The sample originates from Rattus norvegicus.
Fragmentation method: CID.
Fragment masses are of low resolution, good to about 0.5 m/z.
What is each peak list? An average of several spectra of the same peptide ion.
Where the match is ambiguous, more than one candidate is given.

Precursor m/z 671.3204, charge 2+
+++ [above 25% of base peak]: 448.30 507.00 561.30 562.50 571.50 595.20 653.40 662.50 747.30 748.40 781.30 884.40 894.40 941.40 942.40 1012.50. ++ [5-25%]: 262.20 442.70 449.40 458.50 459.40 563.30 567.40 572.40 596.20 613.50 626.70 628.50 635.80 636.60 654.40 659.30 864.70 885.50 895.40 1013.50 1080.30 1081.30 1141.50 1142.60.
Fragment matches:
  262.20 y2
  448.30 y3
  561.30 y4
  747.30 y5
  884.40 y6
  442.70 y6^2
  941.40 y7
  1012.50 y8
  507.00 y8^2
  1141.50 y9
  571.50 y9^2
  635.80 y10^2
  595.20 b6
  781.30 b7
  894.40 b8
  662.50 prec-H2O^2
  449.40 y3 iso1
  596.20 b6 iso1
  748.40 y5 iso1
  885.50 y6 iso1
  895.40 b8 iso1
  942.40 y7 iso1
  1013.50 y8 iso1
  1142.60 y9 iso1
Peptide matches:
- AEEAGHWLWSR - very strong
Modifications: none | Formula: C61H84N18O17 | Order taken from the database: S10-R11